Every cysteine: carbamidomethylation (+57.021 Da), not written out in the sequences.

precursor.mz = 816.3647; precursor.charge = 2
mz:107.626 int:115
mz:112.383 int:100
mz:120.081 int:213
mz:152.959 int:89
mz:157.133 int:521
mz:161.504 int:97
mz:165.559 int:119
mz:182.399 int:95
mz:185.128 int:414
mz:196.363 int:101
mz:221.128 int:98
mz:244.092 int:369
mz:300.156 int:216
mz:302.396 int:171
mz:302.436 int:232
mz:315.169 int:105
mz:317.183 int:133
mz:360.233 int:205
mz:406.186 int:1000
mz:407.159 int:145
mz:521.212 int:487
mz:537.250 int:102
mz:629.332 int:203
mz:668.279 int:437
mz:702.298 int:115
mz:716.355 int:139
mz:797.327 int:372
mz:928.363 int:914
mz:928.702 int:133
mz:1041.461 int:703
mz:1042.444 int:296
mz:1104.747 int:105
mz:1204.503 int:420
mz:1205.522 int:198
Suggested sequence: ALDQYLMEFN[Deamidated]ACR [0.99]
Chemical formula: C70H106N18O23S2
Monoisotopic mass: 1630.7120 Da
Mass error: +1.8 ppm
Explained intensity: 60%
Species: Homo sapiens
Observed mass: 1630.715 Da
Stretches of unproven order: A1-L2, Y5-L6, A11-R13
Assigned peaks: 406.186 y3, 521.212 y4, 668.279 y5, 797.327 y6, 928.363 y7, 1204.503 y9, 185.128 b2, 300.156 b3, 157.133 a2, 244.092 internal DQ, 407.159 internal DQY, 120.081 immonium F

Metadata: The sample originates from Homo sapiens. Sample details: material: synovial fluid; clinical group: knee osteoarthritis. Proteolytic enzyme: trypsin. Data were collected with HCD fragmentation on Q Exactive HF-X.